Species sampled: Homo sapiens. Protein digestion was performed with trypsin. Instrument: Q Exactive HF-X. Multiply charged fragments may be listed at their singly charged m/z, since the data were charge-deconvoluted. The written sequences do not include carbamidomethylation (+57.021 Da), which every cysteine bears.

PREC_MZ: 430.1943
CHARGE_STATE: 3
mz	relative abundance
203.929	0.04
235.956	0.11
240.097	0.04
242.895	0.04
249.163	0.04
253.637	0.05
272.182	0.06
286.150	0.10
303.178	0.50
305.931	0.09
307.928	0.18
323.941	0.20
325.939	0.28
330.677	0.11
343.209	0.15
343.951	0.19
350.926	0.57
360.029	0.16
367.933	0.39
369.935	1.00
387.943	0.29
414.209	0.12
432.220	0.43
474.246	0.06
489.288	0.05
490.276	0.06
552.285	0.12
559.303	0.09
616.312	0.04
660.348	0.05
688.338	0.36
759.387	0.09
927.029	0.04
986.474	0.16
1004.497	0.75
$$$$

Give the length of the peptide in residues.
10 residues long.

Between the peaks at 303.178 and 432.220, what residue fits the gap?
Spacing 129.042 -> glutamate (E), residue mass 129.043.

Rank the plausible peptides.
SVRFS(ph)EAEQR (0.99)

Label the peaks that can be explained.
{"303.178": "y2", "432.220": "y3", "343.209": "b3", "490.276": "b4", "286.150": "y2-NH3", "414.209": "y3-H2O", "1004.497": "y8-H3PO4", "552.285": "y9-H3PO4++", "559.303": "b5-H3PO4", "688.338": "b6-H3PO4", "759.387": "b7-H3PO4"}

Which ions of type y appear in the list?
y2 and y3.

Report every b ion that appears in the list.
b3 and b4.

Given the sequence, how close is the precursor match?
+0.1 ppm, based on a calculated m/z of 430.1942.